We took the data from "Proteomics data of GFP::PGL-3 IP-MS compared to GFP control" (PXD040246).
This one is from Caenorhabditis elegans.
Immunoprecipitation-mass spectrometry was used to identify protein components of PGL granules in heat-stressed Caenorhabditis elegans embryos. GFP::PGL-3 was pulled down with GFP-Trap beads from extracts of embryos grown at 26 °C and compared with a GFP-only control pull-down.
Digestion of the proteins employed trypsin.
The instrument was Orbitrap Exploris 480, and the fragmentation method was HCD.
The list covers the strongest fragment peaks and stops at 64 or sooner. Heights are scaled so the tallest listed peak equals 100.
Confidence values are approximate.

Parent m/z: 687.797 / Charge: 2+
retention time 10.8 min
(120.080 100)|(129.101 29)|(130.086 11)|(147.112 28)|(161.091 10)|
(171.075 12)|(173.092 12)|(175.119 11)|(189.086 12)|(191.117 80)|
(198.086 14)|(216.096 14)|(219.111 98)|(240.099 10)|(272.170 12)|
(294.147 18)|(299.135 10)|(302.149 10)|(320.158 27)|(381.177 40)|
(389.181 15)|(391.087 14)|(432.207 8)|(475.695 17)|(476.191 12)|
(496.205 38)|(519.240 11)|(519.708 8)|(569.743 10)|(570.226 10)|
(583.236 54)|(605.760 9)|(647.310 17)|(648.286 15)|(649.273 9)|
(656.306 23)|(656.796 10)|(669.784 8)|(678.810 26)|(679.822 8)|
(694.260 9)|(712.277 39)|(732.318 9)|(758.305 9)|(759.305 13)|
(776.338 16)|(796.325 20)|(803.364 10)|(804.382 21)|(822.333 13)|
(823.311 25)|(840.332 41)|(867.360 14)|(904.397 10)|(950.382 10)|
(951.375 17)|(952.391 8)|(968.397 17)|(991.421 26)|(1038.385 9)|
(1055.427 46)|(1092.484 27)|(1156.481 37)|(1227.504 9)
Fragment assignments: y1 +K at 147.112, y2 +M[Oxidation] at 294.147, y3 +S at 381.177, y4 +N[Deamidated] at 496.205, y5 +S at 583.236, y6 +E at 712.277, y7 +Q at 840.332, y8 +Q at 968.397, y9 +S at 1055.427, y10 +T at 1156.481, y11 +A at 1227.504, b2 +FA at 219.111, b3 +T at 320.158, y1-H2O at 129.101, y1-NH3 at 130.086, y4-CH4SO at 432.207, y5-CH4SO at 519.240, y6-H2O at 694.260, y7-CH4SO at 776.338, y7-H2O at 822.333, y7-NH3 at 823.311, y8-CH4SO at 904.397, y8-H2O at 950.382, y8-NH3 at 951.375, y8-H2O++ at 475.695, y8-NH3++ at 476.191, y9-CH4SO at 991.421, y9-NH3++ at 519.708, y10-NH3++ at 570.226, b3-H2O at 302.149, b4-H2O at 389.181, a2 at 191.117, TS-CO internal at 161.091, TS-H2O internal at 171.075, AT internal at 173.092, TS internal at 189.086, SQ-H2O internal at 198.086, SQ internal at 216.096, Imm-F at 120.080
Peptide candidates:
1) FATSQQESN[Deamidated]SM[Oxidation]K	0.99
Mods: deamidation on N9 and oxidation on M11; Theoretical neutral mass: 1373.5769 Da; Matched intensity: 75%; Bond coverage: 11 of 11; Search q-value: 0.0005; Source protein: Vitellogenin-6 (vit-6, P18948); Position in protein: 87-98; Protein's organism: Caenorhabditis elegans; Observed mass: 1373.579 Da